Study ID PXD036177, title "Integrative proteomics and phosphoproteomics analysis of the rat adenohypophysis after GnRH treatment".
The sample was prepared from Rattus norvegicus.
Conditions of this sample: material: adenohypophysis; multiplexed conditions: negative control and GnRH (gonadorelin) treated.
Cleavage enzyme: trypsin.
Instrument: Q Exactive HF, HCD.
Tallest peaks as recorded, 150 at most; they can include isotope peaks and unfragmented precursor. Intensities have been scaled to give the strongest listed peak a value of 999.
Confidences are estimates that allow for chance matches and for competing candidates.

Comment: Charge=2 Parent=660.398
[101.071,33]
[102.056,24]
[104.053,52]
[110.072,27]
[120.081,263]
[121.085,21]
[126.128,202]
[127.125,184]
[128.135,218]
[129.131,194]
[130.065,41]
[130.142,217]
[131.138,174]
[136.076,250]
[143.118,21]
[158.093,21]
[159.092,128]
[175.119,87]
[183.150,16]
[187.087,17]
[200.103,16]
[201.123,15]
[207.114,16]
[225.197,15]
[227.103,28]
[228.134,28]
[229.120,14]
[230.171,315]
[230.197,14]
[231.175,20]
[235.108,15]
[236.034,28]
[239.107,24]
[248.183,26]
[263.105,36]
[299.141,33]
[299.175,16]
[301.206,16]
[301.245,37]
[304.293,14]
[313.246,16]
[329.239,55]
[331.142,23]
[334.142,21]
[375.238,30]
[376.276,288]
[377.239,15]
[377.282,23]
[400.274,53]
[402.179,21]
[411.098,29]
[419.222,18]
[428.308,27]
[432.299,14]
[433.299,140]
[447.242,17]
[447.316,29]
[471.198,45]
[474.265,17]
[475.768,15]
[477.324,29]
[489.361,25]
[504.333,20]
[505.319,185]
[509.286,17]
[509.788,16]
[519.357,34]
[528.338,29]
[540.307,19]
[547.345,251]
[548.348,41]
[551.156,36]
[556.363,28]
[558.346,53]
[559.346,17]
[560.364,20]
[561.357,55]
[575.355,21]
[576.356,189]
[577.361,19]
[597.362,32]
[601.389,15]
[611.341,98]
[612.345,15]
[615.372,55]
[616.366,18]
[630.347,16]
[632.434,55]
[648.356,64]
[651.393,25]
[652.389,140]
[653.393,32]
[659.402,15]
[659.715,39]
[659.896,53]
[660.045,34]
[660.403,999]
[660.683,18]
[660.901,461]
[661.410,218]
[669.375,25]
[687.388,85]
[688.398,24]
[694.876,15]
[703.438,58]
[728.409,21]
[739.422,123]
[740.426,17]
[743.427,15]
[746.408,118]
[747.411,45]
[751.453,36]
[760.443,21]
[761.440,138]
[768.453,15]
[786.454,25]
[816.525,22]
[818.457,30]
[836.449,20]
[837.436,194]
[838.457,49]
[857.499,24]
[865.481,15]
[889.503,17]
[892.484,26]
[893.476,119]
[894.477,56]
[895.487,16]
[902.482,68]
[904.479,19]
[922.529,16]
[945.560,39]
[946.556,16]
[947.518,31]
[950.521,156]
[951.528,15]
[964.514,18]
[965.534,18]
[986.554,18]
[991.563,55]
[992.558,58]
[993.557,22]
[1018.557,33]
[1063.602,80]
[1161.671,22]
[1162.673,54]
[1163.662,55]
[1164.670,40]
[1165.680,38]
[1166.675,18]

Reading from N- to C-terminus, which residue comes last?
It is arginine (R).

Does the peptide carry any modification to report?
Yes. On the peptide: a TMT 6/10/11-plex tag on the N-terminus.

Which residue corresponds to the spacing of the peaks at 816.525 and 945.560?
For a gap of 129.035, the match is glutamate (E), with residue mass 129.043.

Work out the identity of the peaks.
660.40: precursor++, 660.90: precursor++ M+1, 230.17: tag ion, 120.08: imm F, 128.14: reporter, 130.14: reporter, 126.13: reporter, 129.13: reporter, 127.13: reporter, 131.14: reporter, 746.41: y6-H2O+, 175.12: y1+, 992.56: y8+ M+1, 703.44: b4+, 329.24: b1+, 991.56: y8+, 747.41: y6-H2O+ M+1, 945.56: b6+, 301.25: a1+, 101.07: imm Q, 375.24: y3+, 556.36: b3+, 428.31: b2+, 892.48: y7+, 651.39: precursor-H2O++, 102.06: imm E, 993.56: y8+ M+2, 816.53: b5+, 121.09: imm F M+1, 158.09: y1-NH3+, 231.18: tag ion M+1, 946.56: b6+ M+1

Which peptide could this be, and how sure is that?
(tmt)-VVQFLESLR
Certainty: 99%